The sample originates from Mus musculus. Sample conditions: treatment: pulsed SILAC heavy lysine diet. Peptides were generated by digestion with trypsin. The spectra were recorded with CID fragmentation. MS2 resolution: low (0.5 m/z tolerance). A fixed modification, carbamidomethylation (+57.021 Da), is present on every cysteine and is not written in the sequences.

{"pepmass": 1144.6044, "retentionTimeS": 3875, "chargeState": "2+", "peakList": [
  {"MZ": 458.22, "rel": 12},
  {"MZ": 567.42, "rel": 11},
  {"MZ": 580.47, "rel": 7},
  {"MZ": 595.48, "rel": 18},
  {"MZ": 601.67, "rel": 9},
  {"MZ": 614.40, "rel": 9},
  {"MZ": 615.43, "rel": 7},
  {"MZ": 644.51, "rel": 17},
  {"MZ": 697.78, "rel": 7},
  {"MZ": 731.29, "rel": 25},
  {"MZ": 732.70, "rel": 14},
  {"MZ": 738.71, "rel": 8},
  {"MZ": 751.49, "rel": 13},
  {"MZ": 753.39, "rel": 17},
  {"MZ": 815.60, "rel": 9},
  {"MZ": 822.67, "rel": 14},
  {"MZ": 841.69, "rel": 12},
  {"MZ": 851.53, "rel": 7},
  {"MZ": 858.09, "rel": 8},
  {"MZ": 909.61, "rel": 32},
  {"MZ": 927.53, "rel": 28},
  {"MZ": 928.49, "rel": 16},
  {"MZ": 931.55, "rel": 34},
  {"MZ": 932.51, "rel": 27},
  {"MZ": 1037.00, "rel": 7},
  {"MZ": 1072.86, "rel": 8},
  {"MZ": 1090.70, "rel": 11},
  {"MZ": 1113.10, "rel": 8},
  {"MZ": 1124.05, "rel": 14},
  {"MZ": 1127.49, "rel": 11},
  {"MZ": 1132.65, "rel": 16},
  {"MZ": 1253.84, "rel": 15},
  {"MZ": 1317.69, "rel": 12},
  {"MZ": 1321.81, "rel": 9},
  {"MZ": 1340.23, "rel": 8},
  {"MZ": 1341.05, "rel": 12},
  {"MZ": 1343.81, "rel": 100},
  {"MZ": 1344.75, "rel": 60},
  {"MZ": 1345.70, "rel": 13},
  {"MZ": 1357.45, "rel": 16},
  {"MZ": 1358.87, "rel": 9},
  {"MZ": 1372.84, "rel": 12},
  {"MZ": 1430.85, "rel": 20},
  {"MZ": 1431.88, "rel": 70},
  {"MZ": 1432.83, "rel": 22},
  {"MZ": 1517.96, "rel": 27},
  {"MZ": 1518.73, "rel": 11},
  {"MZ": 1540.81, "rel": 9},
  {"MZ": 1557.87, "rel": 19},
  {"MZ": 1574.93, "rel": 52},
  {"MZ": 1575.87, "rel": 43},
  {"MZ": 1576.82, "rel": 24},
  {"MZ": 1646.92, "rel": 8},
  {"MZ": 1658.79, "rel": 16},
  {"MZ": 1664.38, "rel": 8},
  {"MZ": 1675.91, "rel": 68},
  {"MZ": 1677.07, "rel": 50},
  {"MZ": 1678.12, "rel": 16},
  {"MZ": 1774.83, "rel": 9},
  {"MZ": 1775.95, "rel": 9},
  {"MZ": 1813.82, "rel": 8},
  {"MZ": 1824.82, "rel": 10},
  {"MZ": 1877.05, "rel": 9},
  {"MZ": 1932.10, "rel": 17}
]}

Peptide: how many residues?
22 residues.

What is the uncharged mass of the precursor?
Using (m/z − 1.00728) × 2, the mass is 2287.194 Da.

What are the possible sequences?
LGELTVTGSSPDSLSLSWTIPK
How sure: near certain

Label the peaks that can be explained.
595.48: b6-H2O, 644.51: y5, 927.53: b10-H2O, 928.49: b10-H2O isotope, 931.55: y8, 1343.81: y12, 1344.75: y12 isotope, 1430.85: y13, 1517.96: y14, 1557.87: b16, 1574.93: y15, 1575.87: y15 isotope, 1675.91: y16, 1677.07: y16 isotope, 1932.10: b19

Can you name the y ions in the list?
y5, y8, y12, y13, y14, y15 and y16.

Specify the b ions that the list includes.
b16 and b19.

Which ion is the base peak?
That's y12 at m/z 1343.81, in other words the last 12 residues (PDSLSLSWTIPK), charge 1+.

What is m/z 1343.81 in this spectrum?
You are looking at y12 at m/z 1343.81, which corresponds to the last 12 residues (PDSLSLSWTIPK), charge 1+.